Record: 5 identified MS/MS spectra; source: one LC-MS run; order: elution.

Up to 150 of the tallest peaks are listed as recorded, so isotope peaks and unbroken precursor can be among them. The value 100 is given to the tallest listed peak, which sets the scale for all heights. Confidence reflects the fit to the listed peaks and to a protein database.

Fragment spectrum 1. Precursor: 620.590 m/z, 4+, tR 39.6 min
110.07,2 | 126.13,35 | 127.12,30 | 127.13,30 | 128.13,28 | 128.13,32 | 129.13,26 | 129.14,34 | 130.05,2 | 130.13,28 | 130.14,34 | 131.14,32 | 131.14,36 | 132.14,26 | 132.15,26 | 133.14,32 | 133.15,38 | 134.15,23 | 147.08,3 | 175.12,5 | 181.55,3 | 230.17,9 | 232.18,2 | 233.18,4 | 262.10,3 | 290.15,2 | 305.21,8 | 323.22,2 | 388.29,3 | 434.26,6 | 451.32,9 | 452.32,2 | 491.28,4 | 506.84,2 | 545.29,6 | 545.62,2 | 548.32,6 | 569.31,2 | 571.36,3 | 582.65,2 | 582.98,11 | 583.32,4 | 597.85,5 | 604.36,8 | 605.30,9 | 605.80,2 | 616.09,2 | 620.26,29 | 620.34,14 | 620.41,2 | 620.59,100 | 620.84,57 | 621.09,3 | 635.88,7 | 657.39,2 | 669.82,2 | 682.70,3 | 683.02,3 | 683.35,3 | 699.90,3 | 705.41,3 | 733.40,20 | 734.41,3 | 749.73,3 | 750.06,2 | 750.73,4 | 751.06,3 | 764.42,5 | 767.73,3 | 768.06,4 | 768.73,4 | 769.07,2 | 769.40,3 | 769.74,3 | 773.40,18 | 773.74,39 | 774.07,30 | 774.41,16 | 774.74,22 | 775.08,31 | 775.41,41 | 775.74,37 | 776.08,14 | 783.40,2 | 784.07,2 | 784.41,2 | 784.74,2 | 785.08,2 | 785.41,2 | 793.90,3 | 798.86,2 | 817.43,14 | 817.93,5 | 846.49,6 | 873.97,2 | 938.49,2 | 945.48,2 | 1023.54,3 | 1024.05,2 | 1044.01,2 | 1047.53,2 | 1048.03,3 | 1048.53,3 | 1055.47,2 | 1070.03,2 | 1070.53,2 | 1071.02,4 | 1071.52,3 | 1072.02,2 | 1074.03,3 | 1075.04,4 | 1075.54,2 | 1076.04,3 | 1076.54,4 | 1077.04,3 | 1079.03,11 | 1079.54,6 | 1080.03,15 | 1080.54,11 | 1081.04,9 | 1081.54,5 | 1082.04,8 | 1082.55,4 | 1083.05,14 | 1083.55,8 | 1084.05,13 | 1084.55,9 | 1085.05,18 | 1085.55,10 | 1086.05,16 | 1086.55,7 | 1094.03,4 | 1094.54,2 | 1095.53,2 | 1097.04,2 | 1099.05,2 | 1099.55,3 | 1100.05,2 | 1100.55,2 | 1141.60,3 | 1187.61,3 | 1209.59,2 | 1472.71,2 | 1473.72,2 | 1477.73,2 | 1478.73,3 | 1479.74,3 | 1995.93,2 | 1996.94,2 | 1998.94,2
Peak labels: {"451.32": "y1 +K(tmtpro)", "506.84": "y3^2 +EK(tmtpro)", "571.36": "y4^2 +E", "635.88": "y5^2 +E", "817.43": "y8^2 +PE(na)D", "545.29": "y8^3", "873.97": "y9^2 +L", "582.98": "y9^3", "938.49": "y10^2 +E", "1023.54": "y12^2 +GL", "682.70": "y12^3", "434.26": "b1 +(tmtpro)-E", "491.28": "b2 +G", "604.36": "b3 +L", "733.40": "b4 +E", "846.49": "b5 +L", "1209.59": "b8 +PE(na)D", "705.41": "a4", "616.09": "prec-18^4", "620.59": "prec^4", "305.21": "intact tag", "126.13": "reporter", "127.12": "reporter", "127.13": "reporter", "128.13": "reporter", "128.13": "reporter", "129.13": "reporter", "129.14": "reporter", "130.13": "reporter", "130.14": "reporter", "131.14": "reporter", "131.14": "reporter", "132.14": "reporter", "132.15": "reporter", "133.14": "reporter", "133.15": "reporter", "134.15": "reporter", "452.32": "y1 isotope", "545.62": "y8^3 isotope", "583.32": "y9^3 isotope", "620.84": "prec^4 isotope", "621.09": "prec^4 2nd isotope", "734.41": "b4 isotope", "817.93": "y8^2 isotope", "1024.05": "y12^2 isotope"}
ID: (tmtpro)-EGLELPEDEEEK(tmtpro)K(tmtpro) + a sodium ion in place of a proton (+21.982 Da) (site open) (prob. 0.90)

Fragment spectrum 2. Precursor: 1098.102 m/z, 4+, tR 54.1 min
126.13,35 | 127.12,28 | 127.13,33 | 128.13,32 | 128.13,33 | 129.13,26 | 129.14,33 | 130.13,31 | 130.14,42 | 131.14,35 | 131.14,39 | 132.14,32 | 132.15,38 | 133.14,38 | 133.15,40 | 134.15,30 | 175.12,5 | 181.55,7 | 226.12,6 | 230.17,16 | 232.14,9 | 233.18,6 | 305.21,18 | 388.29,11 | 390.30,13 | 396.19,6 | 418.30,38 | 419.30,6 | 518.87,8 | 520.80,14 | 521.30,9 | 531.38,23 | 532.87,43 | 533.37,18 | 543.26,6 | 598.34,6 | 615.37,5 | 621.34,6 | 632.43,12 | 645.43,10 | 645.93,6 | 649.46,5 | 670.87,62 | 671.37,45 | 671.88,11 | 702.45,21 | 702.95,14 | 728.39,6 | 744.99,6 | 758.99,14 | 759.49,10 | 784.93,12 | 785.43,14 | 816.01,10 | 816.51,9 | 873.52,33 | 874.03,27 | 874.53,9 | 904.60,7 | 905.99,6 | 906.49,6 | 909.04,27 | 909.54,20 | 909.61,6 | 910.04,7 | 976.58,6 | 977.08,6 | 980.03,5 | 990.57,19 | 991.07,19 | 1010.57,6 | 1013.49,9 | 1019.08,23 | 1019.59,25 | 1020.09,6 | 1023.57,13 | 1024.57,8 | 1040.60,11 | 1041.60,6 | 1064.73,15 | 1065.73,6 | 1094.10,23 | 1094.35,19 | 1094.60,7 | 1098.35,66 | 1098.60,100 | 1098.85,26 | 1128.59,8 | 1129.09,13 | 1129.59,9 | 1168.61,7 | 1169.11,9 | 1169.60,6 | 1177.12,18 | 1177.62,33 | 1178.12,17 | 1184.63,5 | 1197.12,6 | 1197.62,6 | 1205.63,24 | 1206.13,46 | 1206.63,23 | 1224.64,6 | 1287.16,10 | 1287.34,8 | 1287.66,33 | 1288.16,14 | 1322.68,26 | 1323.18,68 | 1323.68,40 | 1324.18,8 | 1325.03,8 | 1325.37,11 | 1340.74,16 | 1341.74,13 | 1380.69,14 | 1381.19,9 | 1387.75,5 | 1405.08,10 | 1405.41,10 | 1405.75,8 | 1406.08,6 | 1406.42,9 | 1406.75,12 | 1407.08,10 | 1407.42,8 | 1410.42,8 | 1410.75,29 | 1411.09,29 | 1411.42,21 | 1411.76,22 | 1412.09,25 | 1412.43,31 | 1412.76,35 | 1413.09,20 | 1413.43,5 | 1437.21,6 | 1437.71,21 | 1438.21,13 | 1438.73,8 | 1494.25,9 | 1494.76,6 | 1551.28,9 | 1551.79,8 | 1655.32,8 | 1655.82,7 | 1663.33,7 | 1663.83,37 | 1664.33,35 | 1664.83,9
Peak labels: {"175.12": "y1 +R", "232.14": "y2 +G", "615.37": "y6", "1040.60": "y10", "520.80": "y10^2", "621.34": "y12^2 +SN", "1340.74": "y13 +V", "670.87": "y13^2", "728.39": "y14^2 +D", "784.93": "y15^2 +I", "905.99": "y17^2 +LE", "1128.59": "y21^2", "1177.12": "y22^2 +P", "1205.63": "y23^2 +G", "1287.16": "y24^2 +Y", "1322.68": "y25^2 +A", "1437.21": "y27^2 +ND", "1663.33": "y31^2", "418.30": "b1 +(tmtpro)-L", "531.38": "b2 +I", "632.43": "b3 +T", "1064.73": "b4 +K(tmtpro)", "532.87": "b4^2", "645.43": "b6^2 +PQ", "702.45": "b7^2 +N", "758.99": "b8^2 +L", "816.01": "b9^2 +N", "873.52": "b10^2 +D", "909.04": "b11^2 +A", "990.57": "b12^2 +Y", "1019.08": "b13^2 +G", "598.34": "y6-17", "1023.57": "y10-17", "1224.64": "y12-17", "1168.61": "y22-17^2", "1197.12": "y23-17^2", "1010.57": "b13-17^2", "390.30": "a1", "226.12": "internal PQ", "396.19": "internal PPSN", "543.26": "internal PPSNF", "305.21": "intact tag", "126.13": "reporter", "127.12": "reporter", "127.13": "reporter", "128.13": "reporter", "128.13": "reporter", "129.13": "reporter", "129.14": "reporter", "130.13": "reporter", "130.14": "reporter", "131.14": "reporter", "131.14": "reporter", "132.14": "reporter", "132.15": "reporter", "133.14": "reporter", "133.15": "reporter", "134.15": "reporter", "419.30": "b1 isotope", "521.30": "y10^2 isotope", "533.37": "b4^2 isotope", "645.93": "b6^2 isotope", "671.37": "y13^2 isotope", "671.88": "y13^2 2nd isotope", "702.95": "b7^2 isotope", "759.49": "b8^2 isotope", "785.43": "y15^2 isotope", "816.51": "b9^2 isotope", "874.03": "b10^2 isotope", "874.53": "b10^2 2nd isotope", "906.49": "y17^2 isotope", "909.54": "b11^2 isotope", "910.04": "b11^2 2nd isotope", "991.07": "b12^2 isotope", "1019.59": "b13^2 isotope", "1020.09": "b13^2 2nd isotope", "1024.57": "y10-17 isotope", "1041.60": "y10 isotope", "1065.73": "b4 isotope", "1129.09": "y21^2 isotope", "1129.59": "y21^2 2nd isotope", "1169.11": "y22-17^2 isotope", "1169.60": "y22-17^2 2nd isotope", "1177.62": "y22^2 isotope", "1178.12": "y22^2 2nd isotope", "1197.62": "y23-17^2 isotope", "1206.13": "y23^2 isotope", "1206.63": "y23^2 2nd isotope", "1323.18": "y25^2 isotope", "1323.68": "y25^2 2nd isotope", "1324.18": "y25^2 3rd isotope", "1341.74": "y13 isotope"}
ID: (tmtpro)-LITK(tmtpro)PQNLNDAYGPPSNFLEIDVSNPQTVGVGR(me)GR (prob. 0.85)
Chemical formula: C182[13C]14H316N50[15N]4O59 | Protein match: Sorting nexin-3 (Snx3, O70492) | Order not shown by the fragments: P5-Q6, P15-F18, L19-E20, S24-N25, P26-V29, G30-R33

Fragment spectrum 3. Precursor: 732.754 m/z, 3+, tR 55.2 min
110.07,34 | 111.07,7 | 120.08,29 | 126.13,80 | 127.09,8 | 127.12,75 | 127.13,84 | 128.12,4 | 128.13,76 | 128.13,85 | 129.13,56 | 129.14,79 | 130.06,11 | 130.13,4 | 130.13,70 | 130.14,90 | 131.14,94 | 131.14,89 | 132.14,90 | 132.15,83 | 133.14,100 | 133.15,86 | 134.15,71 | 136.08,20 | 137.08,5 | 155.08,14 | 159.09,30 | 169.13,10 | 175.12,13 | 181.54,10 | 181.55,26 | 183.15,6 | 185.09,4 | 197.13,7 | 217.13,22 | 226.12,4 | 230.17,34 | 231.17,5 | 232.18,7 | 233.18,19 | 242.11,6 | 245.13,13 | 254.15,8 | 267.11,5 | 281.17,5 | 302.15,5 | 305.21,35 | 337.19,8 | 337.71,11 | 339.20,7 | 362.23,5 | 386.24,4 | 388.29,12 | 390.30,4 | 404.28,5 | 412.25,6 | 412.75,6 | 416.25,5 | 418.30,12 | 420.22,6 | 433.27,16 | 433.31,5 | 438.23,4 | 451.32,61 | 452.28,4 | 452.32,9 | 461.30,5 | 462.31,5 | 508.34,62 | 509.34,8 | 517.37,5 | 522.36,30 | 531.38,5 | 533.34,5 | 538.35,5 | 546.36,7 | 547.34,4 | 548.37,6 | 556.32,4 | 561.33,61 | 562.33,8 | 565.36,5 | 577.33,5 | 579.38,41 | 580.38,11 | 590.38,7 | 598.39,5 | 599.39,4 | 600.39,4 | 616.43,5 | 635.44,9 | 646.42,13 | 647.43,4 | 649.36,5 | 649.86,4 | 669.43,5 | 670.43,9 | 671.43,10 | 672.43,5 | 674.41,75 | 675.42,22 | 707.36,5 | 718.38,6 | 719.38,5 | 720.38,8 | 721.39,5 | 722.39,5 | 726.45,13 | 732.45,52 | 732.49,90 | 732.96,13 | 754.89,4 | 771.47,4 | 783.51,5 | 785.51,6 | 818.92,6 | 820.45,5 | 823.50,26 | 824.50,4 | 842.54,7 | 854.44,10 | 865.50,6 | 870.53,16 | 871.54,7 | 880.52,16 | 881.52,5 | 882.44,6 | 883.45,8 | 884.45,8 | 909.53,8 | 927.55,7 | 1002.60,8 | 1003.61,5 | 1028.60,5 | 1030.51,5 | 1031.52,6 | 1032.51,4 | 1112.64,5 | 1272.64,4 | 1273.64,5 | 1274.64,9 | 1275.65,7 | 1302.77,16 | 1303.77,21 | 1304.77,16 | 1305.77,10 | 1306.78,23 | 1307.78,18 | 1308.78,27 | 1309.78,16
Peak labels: {"451.32": "y1 +K(tmtpro)", "508.34": "y2 +G", "579.38": "y3 +A", "726.45": "y4 +F", "823.50": "y5 +P", "412.25": "y5^2", "880.52": "y6 +G", "433.27": "b1 +(tmtpro)-Q", "561.33": "b2 +Q", "674.41": "b3 +L", "771.47": "b4 +P", "870.53": "b5 +V", "927.55": "b6 +G", "1028.60": "b7 +T", "433.31": "y1-18", "533.34": "a2", "646.42": "a3", "842.54": "a5", "254.15": "internal PVG", "302.15": "internal GPF", "339.20": "internal QLP", "120.08": "imm. F", "159.09": "imm. W", "305.21": "intact tag", "126.13": "reporter", "127.12": "reporter", "127.13": "reporter", "128.12": "reporter", "128.13": "reporter", "128.13": "reporter", "129.13": "reporter", "129.14": "reporter", "130.13": "reporter", "130.13": "reporter", "130.14": "reporter", "131.14": "reporter", "131.14": "reporter", "132.14": "reporter", "132.15": "reporter", "133.14": "reporter", "133.15": "reporter", "134.15": "reporter", "412.75": "y5^2 isotope", "452.32": "y1 isotope", "509.34": "y2 isotope", "562.33": "b2 isotope", "580.38": "y3 isotope", "647.43": "a3 isotope", "675.42": "b3 isotope", "824.50": "y5 isotope", "871.54": "b5 isotope", "881.52": "y6 isotope"}
ID: (tmtpro)-QQLPVGTTWGPFAGK(tmtpro) picked at isotope +1 (prob. 0.99)
Chemical formula: C90[13C]14H161N21[15N]4O26 | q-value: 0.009 | Protein match: Zinc finger protein ZFPM2 (Zfpm2, Q8CCH7) | Order not shown by the fragments: T8-W9

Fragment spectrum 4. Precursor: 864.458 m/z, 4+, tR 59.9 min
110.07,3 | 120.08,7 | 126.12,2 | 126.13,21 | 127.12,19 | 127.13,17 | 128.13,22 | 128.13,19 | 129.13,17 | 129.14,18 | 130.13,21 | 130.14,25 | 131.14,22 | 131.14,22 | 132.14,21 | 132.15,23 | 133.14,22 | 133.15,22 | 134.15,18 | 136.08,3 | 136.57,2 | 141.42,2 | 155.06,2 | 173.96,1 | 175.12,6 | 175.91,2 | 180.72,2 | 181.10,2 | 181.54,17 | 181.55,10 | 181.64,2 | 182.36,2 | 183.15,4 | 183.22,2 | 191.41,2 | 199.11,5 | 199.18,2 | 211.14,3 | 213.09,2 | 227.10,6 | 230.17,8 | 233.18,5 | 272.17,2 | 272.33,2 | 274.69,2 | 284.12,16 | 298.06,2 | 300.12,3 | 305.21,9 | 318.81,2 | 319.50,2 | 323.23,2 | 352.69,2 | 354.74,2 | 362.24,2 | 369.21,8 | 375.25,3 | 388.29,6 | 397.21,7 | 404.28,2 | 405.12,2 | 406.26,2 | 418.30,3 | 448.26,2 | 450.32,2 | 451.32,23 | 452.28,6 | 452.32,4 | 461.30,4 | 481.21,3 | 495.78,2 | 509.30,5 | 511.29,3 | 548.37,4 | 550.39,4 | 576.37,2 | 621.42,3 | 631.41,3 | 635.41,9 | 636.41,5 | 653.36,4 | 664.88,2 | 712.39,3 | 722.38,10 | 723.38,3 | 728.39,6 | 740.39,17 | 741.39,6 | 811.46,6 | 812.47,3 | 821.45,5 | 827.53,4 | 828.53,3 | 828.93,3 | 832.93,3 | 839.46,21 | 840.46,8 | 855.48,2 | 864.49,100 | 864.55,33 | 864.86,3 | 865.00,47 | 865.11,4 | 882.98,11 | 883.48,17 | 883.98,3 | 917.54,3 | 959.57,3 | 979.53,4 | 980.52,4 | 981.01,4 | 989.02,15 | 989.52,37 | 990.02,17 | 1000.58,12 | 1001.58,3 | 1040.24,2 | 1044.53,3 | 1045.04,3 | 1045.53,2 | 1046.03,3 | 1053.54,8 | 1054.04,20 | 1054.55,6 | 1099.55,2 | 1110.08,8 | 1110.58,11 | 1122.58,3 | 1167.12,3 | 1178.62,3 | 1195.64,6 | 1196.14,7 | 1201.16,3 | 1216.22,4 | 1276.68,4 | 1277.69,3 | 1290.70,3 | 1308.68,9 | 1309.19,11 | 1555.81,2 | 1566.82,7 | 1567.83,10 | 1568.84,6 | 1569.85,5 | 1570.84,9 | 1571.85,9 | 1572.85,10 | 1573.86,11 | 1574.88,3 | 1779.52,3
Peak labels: {"175.12": "y1 +R", "272.17": "y2 +P", "882.98": "y17^2", "989.02": "y19^2 +PD", "1053.54": "y20^2 +E", "1110.08": "y21^2 +I", "362.24": "b1 +(tmtpro)-G", "509.30": "b2 +F", "653.36": "b4 +GS", "740.39": "b5 +S", "839.46": "b6 +V", "1122.58": "b9 +PEG", "1044.53": "y20-18^2", "722.38": "b5-18", "821.45": "b6-18", "712.39": "a5", "811.46": "a6", "284.12": "internal PEG", "300.12": "internal PDS", "397.21": "internal PEGL", "110.07": "imm. H", "120.08": "imm. F", "305.21": "intact tag", "126.12": "reporter", "126.13": "reporter", "127.12": "reporter", "127.13": "reporter", "128.13": "reporter", "128.13": "reporter", "129.13": "reporter", "129.14": "reporter", "130.13": "reporter", "130.14": "reporter", "131.14": "reporter", "131.14": "reporter", "132.14": "reporter", "132.15": "reporter", "133.14": "reporter", "133.15": "reporter", "134.15": "reporter", "723.38": "b5-18 isotope", "741.39": "b5 isotope", "812.47": "a6 isotope", "840.46": "b6 isotope", "883.48": "y17^2 isotope", "883.98": "y17^2 2nd isotope", "989.52": "y19^2 isotope", "990.02": "y19^2 2nd isotope", "1045.04": "y20-18^2 isotope", "1054.04": "y20^2 isotope", "1054.55": "y20^2 2nd isotope", "1110.58": "y21^2 isotope"}
ID: (tmtpro)-GFGSSVPEGLIEPDSMASAASALHLLSPRPR picked at isotope +1 (prob. 0.90)
Chemical formula: C145[13C]7H246N40[15N]2O47S | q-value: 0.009 | Protein match: Enhancer of mRNA-decapping protein 4 (Edc4, G5E896) | Order not shown by the fragments: G3-S4, P7-G9, P13-D14, S15-R29

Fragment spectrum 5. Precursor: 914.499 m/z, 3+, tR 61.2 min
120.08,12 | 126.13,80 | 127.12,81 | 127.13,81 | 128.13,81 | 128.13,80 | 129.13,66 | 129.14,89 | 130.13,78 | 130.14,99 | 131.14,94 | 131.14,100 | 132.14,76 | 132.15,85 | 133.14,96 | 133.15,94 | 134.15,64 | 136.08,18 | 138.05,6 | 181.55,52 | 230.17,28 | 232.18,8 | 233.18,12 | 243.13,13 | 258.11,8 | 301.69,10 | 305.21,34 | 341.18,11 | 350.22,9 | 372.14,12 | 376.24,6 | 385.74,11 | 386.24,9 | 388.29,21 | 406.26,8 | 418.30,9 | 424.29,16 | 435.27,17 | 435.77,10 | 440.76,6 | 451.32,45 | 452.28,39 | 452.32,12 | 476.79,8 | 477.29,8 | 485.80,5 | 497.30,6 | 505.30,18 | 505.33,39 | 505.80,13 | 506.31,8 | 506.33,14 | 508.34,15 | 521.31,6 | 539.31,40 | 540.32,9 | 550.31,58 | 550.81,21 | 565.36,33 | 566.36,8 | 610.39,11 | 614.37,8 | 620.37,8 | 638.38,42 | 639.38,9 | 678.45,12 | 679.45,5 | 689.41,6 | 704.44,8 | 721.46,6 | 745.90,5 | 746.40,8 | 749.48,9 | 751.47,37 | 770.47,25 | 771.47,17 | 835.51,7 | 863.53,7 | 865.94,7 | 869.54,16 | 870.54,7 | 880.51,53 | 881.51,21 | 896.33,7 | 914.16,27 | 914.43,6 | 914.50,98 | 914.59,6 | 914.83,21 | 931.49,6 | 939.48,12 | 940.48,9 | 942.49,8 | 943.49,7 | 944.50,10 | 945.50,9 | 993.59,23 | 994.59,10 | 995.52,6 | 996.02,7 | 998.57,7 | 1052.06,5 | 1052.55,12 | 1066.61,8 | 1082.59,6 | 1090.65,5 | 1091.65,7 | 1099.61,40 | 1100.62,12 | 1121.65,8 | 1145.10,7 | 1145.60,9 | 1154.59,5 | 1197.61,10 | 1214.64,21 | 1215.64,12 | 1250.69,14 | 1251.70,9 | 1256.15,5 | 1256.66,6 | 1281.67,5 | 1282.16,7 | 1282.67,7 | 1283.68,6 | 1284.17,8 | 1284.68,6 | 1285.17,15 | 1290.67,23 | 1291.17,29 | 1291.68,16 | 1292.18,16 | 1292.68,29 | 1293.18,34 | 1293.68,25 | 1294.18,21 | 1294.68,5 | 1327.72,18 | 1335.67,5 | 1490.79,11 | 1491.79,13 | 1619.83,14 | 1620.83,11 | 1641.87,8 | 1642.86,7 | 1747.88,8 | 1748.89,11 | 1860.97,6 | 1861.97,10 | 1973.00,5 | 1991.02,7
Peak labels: {"451.32": "y1 +K(tmtpro)", "721.46": "y3 +NR", "835.51": "y4 +N", "998.57": "y5 +Y", "1099.61": "y6 +T", "550.31": "y6^2", "1214.64": "y7 +D", "1327.72": "y8 +L", "1490.79": "y9 +Y", "745.90": "y9^2", "1619.83": "y10 +E", "1747.88": "y11 +Q", "1860.97": "y12 +L", "995.52": "y13^2 +E", "1052.06": "y14^2 +L", "1145.10": "y16^2 +SV", "452.28": "b1 +(tmtpro)-F", "539.31": "b2 +S", "638.38": "b3 +V", "751.47": "b4 +L", "880.51": "b5 +E", "993.59": "b6 +L", "1121.65": "b7 +Q", "1250.69": "b8 +E", "1641.87": "b11 +YLD", "704.44": "y3-17", "1082.59": "y6-17", "1197.61": "y7-17", "865.94": "y11-17^2", "1973.00": "y13-17", "521.31": "b2-18", "620.37": "b3-18", "424.29": "a1", "610.39": "a3", "914.16": "prec^3", "243.13": "internal LE", "258.11": "internal QE", "120.08": "imm. F", "136.08": "imm. Y", "305.21": "intact tag", "126.13": "reporter", "127.12": "reporter", "127.13": "reporter", "128.13": "reporter", "128.13": "reporter", "129.13": "reporter", "129.14": "reporter", "130.13": "reporter", "130.14": "reporter", "131.14": "reporter", "131.14": "reporter", "132.14": "reporter", "132.15": "reporter", "133.14": "reporter", "133.15": "reporter", "134.15": "reporter", "452.32": "y1 isotope", "540.32": "b2 isotope", "550.81": "y6^2 isotope", "639.38": "b3 isotope", "746.40": "y9^2 isotope", "881.51": "b5 isotope", "914.50": "prec^3 isotope", "914.83": "prec^3 2nd isotope", "994.59": "b6 isotope", "996.02": "y13^2 isotope", "1052.55": "y14^2 isotope", "1100.62": "y6 isotope", "1145.60": "y16^2 isotope", "1215.64": "y7 isotope", "1251.70": "b8 isotope", "1491.79": "y9 isotope", "1620.83": "y10 isotope", "1642.86": "b11 isotope", "1748.89": "y11 isotope", "1861.97": "y12 isotope"}
ID: (tmtpro)-FSVLELQEYLDTYNNRK(tmtpro) picked at isotope +1 (prob. 0.98)
Chemical formula: C112[13C]14H196N26[15N]4O37 | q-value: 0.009 | Protein match: Protein furry homolog (Fry, E9Q8I9) | Order not shown by the fragments: N15-R16

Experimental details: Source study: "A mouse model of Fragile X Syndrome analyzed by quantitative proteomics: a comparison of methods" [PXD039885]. Organism(s): Mus musculus. The study compares seven quantitative proteomics strategies (label-free DDA, BoxCar, DIA, and several TMTpro methods including MS2, SPS-MS3, real-time search and complementary ion quantification) on cerebellum from wild type and Fmr1 knockout mice, a model of Fragile X Syndrome. Four biological replicates per genotype, each pooled from three mice, were prepared. In TMT runs all samples of both genotypes are multiplexed in one run. The sample: material: cerebellum; tmt mix: wild type and Fmr1 knockout. The protein sample was treated with trypsin for digestion. The instrument in this experiment was Orbitrap Eclipse; ions were fragmented by HCD.